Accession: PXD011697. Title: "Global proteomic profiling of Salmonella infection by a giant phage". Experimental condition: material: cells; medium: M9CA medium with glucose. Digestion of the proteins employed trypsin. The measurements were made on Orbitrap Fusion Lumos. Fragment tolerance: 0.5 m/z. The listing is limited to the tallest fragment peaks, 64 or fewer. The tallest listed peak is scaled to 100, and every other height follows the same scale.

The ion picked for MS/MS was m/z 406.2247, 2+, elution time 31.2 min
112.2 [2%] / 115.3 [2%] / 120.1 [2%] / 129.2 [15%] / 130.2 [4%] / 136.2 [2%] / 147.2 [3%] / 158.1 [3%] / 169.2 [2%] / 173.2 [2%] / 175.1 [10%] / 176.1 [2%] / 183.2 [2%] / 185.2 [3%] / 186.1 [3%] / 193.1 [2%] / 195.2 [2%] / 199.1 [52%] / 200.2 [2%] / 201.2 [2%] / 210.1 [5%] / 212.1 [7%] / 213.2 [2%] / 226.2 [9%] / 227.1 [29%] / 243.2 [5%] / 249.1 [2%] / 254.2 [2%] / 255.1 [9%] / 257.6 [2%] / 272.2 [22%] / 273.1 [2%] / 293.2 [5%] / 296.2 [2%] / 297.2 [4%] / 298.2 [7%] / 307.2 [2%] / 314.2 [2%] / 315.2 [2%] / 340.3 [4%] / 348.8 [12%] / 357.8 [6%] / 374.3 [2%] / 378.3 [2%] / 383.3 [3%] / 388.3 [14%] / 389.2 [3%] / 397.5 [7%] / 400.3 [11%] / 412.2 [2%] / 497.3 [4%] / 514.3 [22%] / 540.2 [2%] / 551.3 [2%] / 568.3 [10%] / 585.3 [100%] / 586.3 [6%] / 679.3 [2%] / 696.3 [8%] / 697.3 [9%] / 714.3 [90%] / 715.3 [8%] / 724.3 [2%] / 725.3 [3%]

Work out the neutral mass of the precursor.
810.435 Da, which is the difference m/z − 1.00728 multiplied by 2.

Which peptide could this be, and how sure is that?
#1 PEANKPR (prob. 99%)

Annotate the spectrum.
158.1	y1-NH3+
175.1	y1+
199.1	a2+
227.1	b2+
255.1	y2-NH3+
272.2	y2+
293.2	y5++
298.2	b3+
348.8	y6-H2O++
357.8	y6++
383.3	y3-NH3+
400.3	y3+
412.2	b4+
497.3	y4-NH3+
514.3	y4+
568.3	y5-NH3+
585.3	y5+
586.3	y5+ 13C
696.3	y6-H2O+
697.3	y6-NH3+
714.3	y6+
715.3	y6+ 13C

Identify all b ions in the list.
b2, b3 and b4.

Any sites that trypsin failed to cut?
No missed cleavages.